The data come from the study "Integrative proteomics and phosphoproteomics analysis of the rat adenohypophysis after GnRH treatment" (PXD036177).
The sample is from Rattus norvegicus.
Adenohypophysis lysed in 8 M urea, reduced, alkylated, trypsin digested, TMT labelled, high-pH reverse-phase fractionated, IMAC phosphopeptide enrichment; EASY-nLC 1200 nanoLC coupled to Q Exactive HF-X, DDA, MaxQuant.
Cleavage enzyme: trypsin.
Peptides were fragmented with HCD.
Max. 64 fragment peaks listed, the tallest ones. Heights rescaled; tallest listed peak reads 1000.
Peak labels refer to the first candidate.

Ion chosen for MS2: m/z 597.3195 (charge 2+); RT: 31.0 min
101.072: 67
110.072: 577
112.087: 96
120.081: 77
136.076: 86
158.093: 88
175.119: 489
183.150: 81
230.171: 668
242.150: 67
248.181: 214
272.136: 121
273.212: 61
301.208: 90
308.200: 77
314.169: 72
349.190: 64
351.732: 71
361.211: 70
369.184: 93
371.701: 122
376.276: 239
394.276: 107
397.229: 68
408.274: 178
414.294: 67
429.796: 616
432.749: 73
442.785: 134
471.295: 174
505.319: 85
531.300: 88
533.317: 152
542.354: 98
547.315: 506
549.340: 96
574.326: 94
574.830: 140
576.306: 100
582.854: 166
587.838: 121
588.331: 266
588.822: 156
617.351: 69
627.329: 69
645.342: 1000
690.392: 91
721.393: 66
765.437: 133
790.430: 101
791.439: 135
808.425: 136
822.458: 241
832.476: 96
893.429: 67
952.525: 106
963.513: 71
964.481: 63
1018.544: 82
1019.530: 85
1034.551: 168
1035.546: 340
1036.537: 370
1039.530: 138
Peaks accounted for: [(175.119, "y(1)"), (893.429, "y(7)"), (301.208, "b(1)"), (414.294, "b(2)"), (574.326, "b(3)"), (721.393, "b(4)"), (808.425, "b(5)"), (1019.530, "b(7)"), (158.093, "y(1)-NH3"), (272.136, "y(2)-NH3"), (369.184, "y(3)-NH3"), (273.212, "a(1)"), (112.087, "imm. R-NH3"), (120.081, "imm. F"), (230.171, "intact tag")]
Proposed peptides:
* [TMT6plex]-ALC[Carbamidomethyl]FSPNR | 75%
Precursor neutral mass: 1192.624 Da